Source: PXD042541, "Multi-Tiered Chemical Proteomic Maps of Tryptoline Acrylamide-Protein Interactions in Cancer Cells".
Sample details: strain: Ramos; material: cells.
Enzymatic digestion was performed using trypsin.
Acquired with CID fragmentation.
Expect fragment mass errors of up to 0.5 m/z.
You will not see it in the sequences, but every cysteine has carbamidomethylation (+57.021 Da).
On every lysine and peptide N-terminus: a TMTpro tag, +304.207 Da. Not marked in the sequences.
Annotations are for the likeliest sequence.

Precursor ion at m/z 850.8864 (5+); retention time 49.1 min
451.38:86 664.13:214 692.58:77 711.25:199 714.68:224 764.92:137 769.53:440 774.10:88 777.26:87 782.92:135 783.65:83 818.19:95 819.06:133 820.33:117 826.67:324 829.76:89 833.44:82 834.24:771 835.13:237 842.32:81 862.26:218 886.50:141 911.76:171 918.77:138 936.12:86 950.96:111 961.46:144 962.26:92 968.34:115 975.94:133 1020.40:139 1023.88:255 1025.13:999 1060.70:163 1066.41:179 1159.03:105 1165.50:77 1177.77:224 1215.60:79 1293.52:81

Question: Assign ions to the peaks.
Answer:
451.38 y1
664.13 y6++
714.68 y7++
782.92 y8++
826.67 y9++
911.76 y11++
968.34 y12++
1066.41 y14++
711.25 y14+++
1165.50 y16++
777.26 y16+++
1025.13 y21+++
692.58 b4
820.33 b5
1177.77 b8
834.24 b10++
961.46 b13++
1060.70 b15++
1159.03 b17++
1215.60 b18++
862.26 y10++ or y19+++

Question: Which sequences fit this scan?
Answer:
1. STAQQELDGKPASPTPVIVASHTANKEEK | 99%

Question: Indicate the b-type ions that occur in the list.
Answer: b4, b5, b8, b10, b13, b15, b17 and b18.

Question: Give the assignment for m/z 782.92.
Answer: That's y8++ at m/z 782.92, in other words the last 8 residues (HTANKEEK), charge 2+.

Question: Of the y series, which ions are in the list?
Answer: y1, y6, y7, y8, y9, y11, y12, y14, y16 and y21.

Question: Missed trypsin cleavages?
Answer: Number missed: 1, directly after K26.